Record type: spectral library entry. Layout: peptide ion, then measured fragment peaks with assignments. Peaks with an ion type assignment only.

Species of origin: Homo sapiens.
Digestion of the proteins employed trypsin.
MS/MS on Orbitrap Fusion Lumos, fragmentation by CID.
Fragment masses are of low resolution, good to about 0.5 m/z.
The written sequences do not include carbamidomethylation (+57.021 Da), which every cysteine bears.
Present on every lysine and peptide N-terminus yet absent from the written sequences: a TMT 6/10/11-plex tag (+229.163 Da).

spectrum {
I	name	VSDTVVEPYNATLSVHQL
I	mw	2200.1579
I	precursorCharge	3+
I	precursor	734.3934
mz,Rel. Int.,Ion
397.23,33,y(3)
496.33,12,y(4)
565.36,11,y(5)-H2O
583.41,51,y(5)
621.94,100,y(11) 2+
632.43,21,b(4)
677.60,13,y(12)-H2O 2+
686.52,22,y(12) 2+
696.41,10,y(6)
702.93,59,b(11) 2+
744.49,18,b(12)-H2O 2+
753.53,13,b(12) 2+
797.53,22,y(7)
801.01,88,b(13)-H2O 2+
809.93,12,b(13) 2+
830.51,33,b(6)
844.50,14,b(14)-H2O 2+
853.46,17,b(14) 2+
868.59,10,y(8)
959.62,81,b(7)
971.60,19,b(16) 2+
1038.62,19,b(8)-H2O
1242.69,27,y(11)
}
Chance of being right: 99%